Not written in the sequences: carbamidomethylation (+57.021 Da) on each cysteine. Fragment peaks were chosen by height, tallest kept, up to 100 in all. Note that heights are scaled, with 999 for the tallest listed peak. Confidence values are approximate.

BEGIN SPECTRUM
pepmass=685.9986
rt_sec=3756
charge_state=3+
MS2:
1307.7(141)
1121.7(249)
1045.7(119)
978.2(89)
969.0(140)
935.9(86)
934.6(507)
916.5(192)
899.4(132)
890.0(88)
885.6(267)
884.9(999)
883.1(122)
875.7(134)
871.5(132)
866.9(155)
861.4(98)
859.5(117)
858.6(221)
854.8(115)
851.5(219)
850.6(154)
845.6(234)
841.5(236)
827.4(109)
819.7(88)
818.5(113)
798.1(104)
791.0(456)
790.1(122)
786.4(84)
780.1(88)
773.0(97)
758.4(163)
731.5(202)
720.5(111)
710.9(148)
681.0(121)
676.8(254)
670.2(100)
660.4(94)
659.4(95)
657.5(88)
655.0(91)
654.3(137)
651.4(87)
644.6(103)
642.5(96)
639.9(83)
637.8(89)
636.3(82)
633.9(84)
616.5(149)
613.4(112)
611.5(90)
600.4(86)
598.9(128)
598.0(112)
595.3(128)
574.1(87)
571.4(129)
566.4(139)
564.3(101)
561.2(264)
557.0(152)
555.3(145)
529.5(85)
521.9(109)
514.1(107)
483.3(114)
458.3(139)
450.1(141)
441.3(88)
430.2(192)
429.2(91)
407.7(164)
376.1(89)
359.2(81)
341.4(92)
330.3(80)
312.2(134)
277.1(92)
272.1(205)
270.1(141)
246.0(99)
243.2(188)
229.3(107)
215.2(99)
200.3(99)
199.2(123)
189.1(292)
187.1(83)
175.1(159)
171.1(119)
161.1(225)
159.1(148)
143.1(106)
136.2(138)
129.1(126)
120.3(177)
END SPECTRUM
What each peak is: y1 (175.1), y6 (616.5), y7 (731.5), y10 (1121.7), y11 (1307.7), y12^2 (710.9), y13^2 (791.0), y15^2 (884.9), y16^2 (934.6), y17^2 (978.2), b2 (189.1), b6 (636.3), b5-H2O (458.3), a2 (161.1), y11^2 or b11-H2O^2 (654.3), y14^2 or y8-H2O (841.5), imm F (120.3), imm W (159.1)
Proposed peptide: TSVSTCLWFDKDAEAAVR (prob. 99%)
Modifications: only the fixed ones
Chemical formula: C89H138N24O30S
Share of listed intensity explained: 31%
Bonds covered: 10 of 17
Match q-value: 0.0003
Neutral mass: 2054.974 Da

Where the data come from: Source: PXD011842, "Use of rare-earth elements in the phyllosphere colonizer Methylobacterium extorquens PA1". The sample is from Methylorubrum extorquens PA1. Sample conditions: strain: PA1; material: bacterial cells. Protein cleavage by trypsin. Note that the data were acquired on Orbitrap Fusion with HCD fragmentation. MS2 resolution: low (0.5 m/z tolerance).